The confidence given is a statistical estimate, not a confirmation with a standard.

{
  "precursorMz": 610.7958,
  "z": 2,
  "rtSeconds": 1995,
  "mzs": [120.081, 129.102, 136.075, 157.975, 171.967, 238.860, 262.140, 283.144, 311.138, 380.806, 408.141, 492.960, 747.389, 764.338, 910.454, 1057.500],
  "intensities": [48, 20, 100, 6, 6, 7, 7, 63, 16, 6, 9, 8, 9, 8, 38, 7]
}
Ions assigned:
mz,ion
262.140,y(2)+ +DK
747.389,y(6)+
910.454,y(7)+ +Y
1057.500,y(8)+ +F
311.138,b(2)+ +YF
129.102,y(1)-H2O+
283.144,a(2)+
408.141,YDE internal
120.081,imm(F)
136.075,imm(Y)
Peptide: YFYDELKDK
Certainty: 99%
Modifications: none | Theoretical neutral mass: 1219.5761 Da | Explained intensity: 89% | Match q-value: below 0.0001 | Source protein: LOW QUALITY PROTEIN: apolipophorins-like (LOC103505251, A0A3Q0IJI9) | Protein positions: 388-396 | Organism: Diaphorina citri | Neutral mass: 1219.577 Da

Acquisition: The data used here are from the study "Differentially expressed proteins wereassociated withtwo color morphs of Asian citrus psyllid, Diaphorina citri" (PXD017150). Source organism: Diaphorina citri. The digestion used trypsin. Mass spectrometer: Q Exactive.